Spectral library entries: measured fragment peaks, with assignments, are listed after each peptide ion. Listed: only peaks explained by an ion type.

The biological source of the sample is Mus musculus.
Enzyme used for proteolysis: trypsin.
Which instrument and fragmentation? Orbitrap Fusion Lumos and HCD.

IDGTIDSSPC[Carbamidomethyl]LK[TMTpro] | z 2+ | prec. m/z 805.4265
peak(159.076, 46) internal GT
peak(187.144, 41) internal TI-28
peak(201.123, 56) a2
peak(203.066, 26) internal DS
peak(215.139, 26) internal TI
peak(229.118, 174) b2
peak(230.095, 35) internal PC[Carbamidomethyl]-28
peak(256.093, 145) internal DGT-18
peak(258.090, 87) internal PC[Carbamidomethyl]
peak(274.104, 149) internal DGT
peak(286.140, 86) b3
peak(298.139, 22) internal IDS-18
peak(305.214, 64) whole tag
peak(316.150, 33) internal IDS
peak(330.166, 42) internal TID
peak(359.191, 51) a4
peak(369.177, 305) b4-18
peak(371.174, 24) internal PC[Carbamidomethyl]L
peak(387.188, 147) b4
peak(451.320, 457) y1
peak(482.261, 20) b5-18
peak(564.405, 246) y2
peak(597.288, 21) b6-18
peak(724.435, 136) y3
peak(821.488, 999) y4
peak(908.519, 181) y5
peak(995.549, 153) y6
peak(1092.570, 28) y7-18
peak(1110.578, 153) y7
peak(1223.659, 30) y8
Match confidence: 0.99

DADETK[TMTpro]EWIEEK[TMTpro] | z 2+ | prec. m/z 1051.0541
peak(302.099, 233) b3
peak(305.215, 666) whole tag
peak(451.320, 999) y1
peak(562.353, 191) y2-18
peak(580.364, 518) y2
peak(709.405, 957) y3
peak(822.495, 671) y4
peak(835.979, 238) y8(2+)
peak(900.508, 354) y9(2+)
peak(964.489, 696) b6
peak(990.566, 240) y5-18
peak(1008.571, 611) y5
peak(1042.048, 191) prec-18(2+)
peak(1093.537, 946) b7
peak(1119.601, 199) y6-18
peak(1137.609, 384) y6
peak(1251.621, 262) a8
peak(1279.621, 348) b8
peak(1650.801, 184) b11
Match confidence: 0.99

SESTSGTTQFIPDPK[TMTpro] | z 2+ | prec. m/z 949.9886
peak(120.081, 12) imm(F)
peak(185.092, 10) internal PD-28
peak(189.087, 18) a2
peak(199.071, 11) b2-18
peak(213.087, 14) internal PD
peak(217.082, 35) b2
peak(228.098, 16) internal TSG-18
peak(230.114, 29) internal TQ
peak(246.109, 12) internal TSG
peak(276.134, 12) internal QF
peak(286.103, 14) b3-18
peak(304.114, 19) b3
peak(305.214, 36) whole tag
peak(377.182, 20) internal TQF
peak(387.151, 18) b4-18
peak(451.320, 62) y1
peak(474.181, 12) b5-18
peak(530.362, 10) y2-18
peak(531.204, 12) b6-18
peak(548.373, 999) y2
peak(632.253, 15) b7-18
peak(650.266, 10) b7
peak(663.402, 32) y3
peak(733.303, 15) b8-18
peak(760.453, 340) y4
peak(873.535, 43) y5
peak(1020.603, 11) y6
Match confidence: 0.99

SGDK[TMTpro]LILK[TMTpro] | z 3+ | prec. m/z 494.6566
peak(117.066, 22) a2
peak(145.061, 81) b2
peak(199.181, 88) internal LI-28
peak(227.176, 37) internal LI
peak(242.077, 24) b3-18
peak(260.088, 228) b3
peak(305.215, 257) whole tag
peak(337.694, 19) b4-18(2+)
peak(346.698, 105) b4(2+)
peak(394.236, 63) b5-18(2+)
peak(403.241, 44) b5(2+)
peak(451.320, 450) y1
peak(546.393, 63) y2-18
peak(548.338, 66) internal DK[TMTpro]
peak(564.405, 999) y2
peak(605.359, 147) internal GDK[TMTpro]
peak(661.421, 19) internal DK[TMTpro]L
peak(664.396, 56) a4
peak(674.380, 27) b4-18
peak(677.489, 185) y3
peak(692.391, 493) b4
peak(718.443, 25) internal GDK[TMTpro]L
peak(777.482, 67) a5
peak(790.575, 25) y4
peak(805.475, 228) b5
Match confidence: 0.99

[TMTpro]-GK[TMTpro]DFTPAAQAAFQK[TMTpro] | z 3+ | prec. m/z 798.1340
peak(120.081, 132) imm(F)
peak(169.097, 152) internal PA
peak(200.103, 89) internal AQ
peak(271.140, 134) internal AAQ
peak(305.214, 236) whole tag
peak(368.193, 140) internal PAAQ
peak(439.230, 79) internal PAAQA
peak(451.320, 999) y1
peak(455.287, 682) b3(2+)
peak(528.820, 259) b4(2+)
peak(561.369, 95) y2-18
peak(562.353, 233) y2-17
peak(570.336, 197) b5-18(2+)
peak(579.382, 361) y2
peak(663.389, 638) b7(2+)
peak(698.909, 662) b8(2+)
peak(726.448, 621) y3
peak(762.937, 721) b9(2+)
peak(833.977, 365) b11(2+)
peak(868.521, 485) y5
peak(909.565, 271) b3
peak(979.554, 89) y6-17
peak(996.579, 188) y6
peak(1056.636, 182) b4
peak(1067.617, 233) y7
peak(1129.688, 98) a5
peak(1139.673, 73) b5-18
peak(1157.684, 257) b5
peak(1235.706, 371) y9
peak(1325.778, 92) b7
peak(1336.759, 83) y10
peak(1396.816, 77) b8
Match confidence: 0.99

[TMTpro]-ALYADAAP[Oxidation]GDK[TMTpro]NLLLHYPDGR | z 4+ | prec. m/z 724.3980
peak(110.071, 201) imm(H)
peak(136.076, 440) imm(Y)
peak(175.119, 59) y1
peak(187.071, 188) internal AD
peak(232.141, 993) y2
peak(251.151, 64) internal LH
peak(258.108, 57) internal ADA
peak(273.135, 90) internal HY-28
peak(286.104, 63) internal P[Oxidation]GD
peak(301.130, 90) internal HY
peak(305.214, 82) whole tag
peak(350.135, 225) internal YAD
peak(372.675, 149) y6(2+)
peak(376.252, 303) b1
peak(414.214, 55) internal LHY
peak(427.194, 53) y4-17
peak(444.220, 539) y4
peak(489.336, 994) b2
peak(607.285, 505) y5
peak(624.405, 54) a3
peak(639.017, 211) y14(3+)
peak(652.400, 776) b3
peak(718.407, 74) internal P[Oxidation]GDK[TMTpro]
peak(744.344, 542) y6
peak(815.478, 124) y11(2+)
peak(832.447, 133) internal P[Oxidation]GDK[TMTpro]N
peak(838.464, 999) b5
peak(857.428, 430) y7
peak(901.498, 74) y13(2+)
peak(906.494, 133) b12(2+)
peak(909.502, 457) b6
peak(945.534, 147) internal P[Oxidation]GDK[TMTpro]NL
peak(949.516, 72) y14-17(2+)
peak(958.023, 850) y14(2+)
peak(963.034, 121) b13(2+)
peak(970.512, 235) y8
peak(980.540, 463) b7
peak(993.541, 126) y15(2+)
peak(1019.578, 156) b14(2+)
peak(1076.119, 98) b15(2+)
peak(1083.597, 55) y9
peak(1086.573, 53) y17(2+)
Match confidence: 0.90